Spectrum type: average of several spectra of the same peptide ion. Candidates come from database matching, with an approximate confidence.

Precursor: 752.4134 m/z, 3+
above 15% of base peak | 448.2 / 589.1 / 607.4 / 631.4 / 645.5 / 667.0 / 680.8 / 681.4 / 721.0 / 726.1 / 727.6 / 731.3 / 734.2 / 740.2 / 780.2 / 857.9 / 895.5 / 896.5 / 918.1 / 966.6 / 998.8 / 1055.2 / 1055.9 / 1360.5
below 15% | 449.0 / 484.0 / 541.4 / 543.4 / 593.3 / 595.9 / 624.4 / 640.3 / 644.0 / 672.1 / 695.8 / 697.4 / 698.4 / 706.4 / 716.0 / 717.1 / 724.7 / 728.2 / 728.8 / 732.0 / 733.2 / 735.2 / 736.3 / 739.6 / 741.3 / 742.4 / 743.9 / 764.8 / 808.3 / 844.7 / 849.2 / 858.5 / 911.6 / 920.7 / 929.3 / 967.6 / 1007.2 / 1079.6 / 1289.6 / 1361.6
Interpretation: HEIAFVFGQM[+15.9949]IAPASVPALIK
Match confidence: high
Close rivals: -
Modifications: oxidation on M10
Calculated mass: 2254.2184 Da
Intensity explained: 48%
Source protein: Deoxyhypusine hydroxylase (lia1, Q9P6K9)
Organism: Schizosaccharomyces pombe
Order not shown by the fragments: H1-V6, G8-M10, P13-A14, P17-L19
Fragment ions: 484.0 -> y10(2+), 541.4 -> y5, 589.1 -> b10(2+), 640.3 -> y6, 645.5 -> b11(2+), 680.8 -> b12(2+), 697.4 -> b6, 706.4 -> y14(2+), 727.6 -> y7, 764.8 -> b14(2+), 780.2 -> y15(2+), 808.3 -> b15(2+), 857.9 -> b16(2+), 895.5 -> y9, 896.5 -> y9 M+1, 966.6 -> y10, 967.6 -> y10 M+1, 998.8 -> b19(2+), 1055.2 -> b20(2+), 1079.6 -> y11, 1289.6 -> b11, 1360.5 -> b12, 1361.6 -> b12 M+1

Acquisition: The sample was sourced from Schizosaccharomyces pombe. Which fragmentation method? CID. Fragments were measured at unit resolution, so match them within 0.5 m/z.